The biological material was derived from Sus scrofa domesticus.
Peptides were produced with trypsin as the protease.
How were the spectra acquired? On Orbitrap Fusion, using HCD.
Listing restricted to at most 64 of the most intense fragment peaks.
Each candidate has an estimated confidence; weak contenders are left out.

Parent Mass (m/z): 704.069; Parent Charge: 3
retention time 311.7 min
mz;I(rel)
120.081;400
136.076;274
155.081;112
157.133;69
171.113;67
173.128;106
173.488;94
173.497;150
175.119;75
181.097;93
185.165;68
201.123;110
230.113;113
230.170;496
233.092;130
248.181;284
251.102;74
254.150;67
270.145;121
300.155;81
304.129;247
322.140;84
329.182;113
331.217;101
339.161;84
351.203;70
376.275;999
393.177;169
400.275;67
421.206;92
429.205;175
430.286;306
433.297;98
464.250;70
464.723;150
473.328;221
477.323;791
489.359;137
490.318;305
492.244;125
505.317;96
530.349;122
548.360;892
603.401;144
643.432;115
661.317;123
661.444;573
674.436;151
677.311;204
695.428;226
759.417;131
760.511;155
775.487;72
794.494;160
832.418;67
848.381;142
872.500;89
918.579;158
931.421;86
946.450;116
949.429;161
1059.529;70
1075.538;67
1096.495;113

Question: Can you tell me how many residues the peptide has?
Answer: Peptide length = 20 residues.

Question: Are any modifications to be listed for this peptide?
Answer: Yes, modified as follows: a TMT 6/10/11-plex tag on K20.

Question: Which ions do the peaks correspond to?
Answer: y1 376.275; y3 548.360; y2 477.323; y4 661.444; tag ion 230.170; imm(Y) 136.076; b3-H2O 304.129; b4 393.177; y7 918.579; y5 760.511; b2-H2O 233.092; b5 492.244; y3-H2O 530.349; y4-H2O 643.432; int(SAAV) 329.182; int(SAA) 230.113; int(LS) 201.123; int(LS-CO) 173.128; b3 322.140; b2 251.102; a5 464.250; int(AV) 171.113; b12-H2O 1075.538; b9-H2O 832.418

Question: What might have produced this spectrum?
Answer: YSAAVLSSAAATVSAVLATK(+229.16)
Est. probability: 99%
Also possible: -

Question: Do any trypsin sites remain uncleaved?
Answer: Missed sites: 0.